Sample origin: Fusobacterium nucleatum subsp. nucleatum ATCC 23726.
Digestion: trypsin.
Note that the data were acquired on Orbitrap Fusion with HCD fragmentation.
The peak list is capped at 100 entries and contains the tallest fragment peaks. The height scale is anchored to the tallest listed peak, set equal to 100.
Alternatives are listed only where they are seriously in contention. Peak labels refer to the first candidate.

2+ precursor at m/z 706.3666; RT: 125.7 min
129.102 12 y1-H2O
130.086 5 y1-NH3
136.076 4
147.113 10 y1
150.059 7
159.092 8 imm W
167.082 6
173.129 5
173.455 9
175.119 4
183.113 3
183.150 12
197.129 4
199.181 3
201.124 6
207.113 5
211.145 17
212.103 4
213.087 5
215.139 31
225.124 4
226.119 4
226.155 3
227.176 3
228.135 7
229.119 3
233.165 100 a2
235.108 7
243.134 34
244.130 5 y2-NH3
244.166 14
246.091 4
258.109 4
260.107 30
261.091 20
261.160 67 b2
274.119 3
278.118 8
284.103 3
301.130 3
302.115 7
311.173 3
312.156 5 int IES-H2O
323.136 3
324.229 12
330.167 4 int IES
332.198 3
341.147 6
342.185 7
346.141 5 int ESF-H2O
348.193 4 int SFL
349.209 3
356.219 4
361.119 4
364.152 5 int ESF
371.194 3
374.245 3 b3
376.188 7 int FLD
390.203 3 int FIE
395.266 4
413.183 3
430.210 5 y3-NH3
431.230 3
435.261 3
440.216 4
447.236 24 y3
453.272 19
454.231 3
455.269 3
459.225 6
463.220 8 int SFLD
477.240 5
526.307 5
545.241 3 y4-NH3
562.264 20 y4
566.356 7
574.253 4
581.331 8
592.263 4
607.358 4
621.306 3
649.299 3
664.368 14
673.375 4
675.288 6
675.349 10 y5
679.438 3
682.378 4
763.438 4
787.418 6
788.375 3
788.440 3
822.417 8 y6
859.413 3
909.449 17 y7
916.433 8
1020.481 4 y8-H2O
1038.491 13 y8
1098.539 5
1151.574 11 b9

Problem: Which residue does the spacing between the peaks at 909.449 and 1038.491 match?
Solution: Difference 129.042, in line with glutamate (E) (residue mass 129.043).

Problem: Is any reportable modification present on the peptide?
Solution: The answer is no.

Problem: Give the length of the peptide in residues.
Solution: Number of residues: 11.

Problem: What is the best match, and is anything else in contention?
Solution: LFIESFLDWNK
Match confidence: 0.99
Likely co-fragmented peptide: MPLIAFNINLATTNMDIPK, 3+, precursor 706.37. Ions: y2 244.166, b3 342.185, b4 455.269, b5 526.307, b6 673.375, b7 787.418